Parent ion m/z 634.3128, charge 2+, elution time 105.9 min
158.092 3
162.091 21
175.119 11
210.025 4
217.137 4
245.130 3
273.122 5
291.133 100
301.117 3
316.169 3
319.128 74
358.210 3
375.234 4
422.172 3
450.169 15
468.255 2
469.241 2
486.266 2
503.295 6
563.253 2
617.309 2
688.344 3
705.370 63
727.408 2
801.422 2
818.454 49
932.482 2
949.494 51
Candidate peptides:
- (+26)-EYMIAMQSLR, strong, 90%
Theoretical neutral mass: 1266.6101 Da
Explained intensity: 92%
Backbone bonds with an ion: 6 of 9
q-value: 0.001
Residues whose order the peaks leave open: E1-Y2, A5-M6, S8-L9
Peak labels: y1 (175.12); y3 (375.23); y4 (503.30); y6 (705.37); y7 (818.45); y8 (949.49); b2 (319.13); b3 (450.17); b4 (563.25); y1-NH3 (158.09); y3-NH3 (358.21); y4-NH3 (486.27); y5-NH3 (617.31); y6-NH3 (688.34); y7-NH3 (801.42); b2-H2O (301.12); a2 (291.13); a3 (422.17); internal-MI-CO (217.14); internal-MI (245.13); internal-MIA (316.17)

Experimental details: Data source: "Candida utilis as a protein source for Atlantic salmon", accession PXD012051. This sample is of Salmo salar origin. The sample: material: blood plasma. Protease used: trypsin. Acquisition instrument: Q Exactive.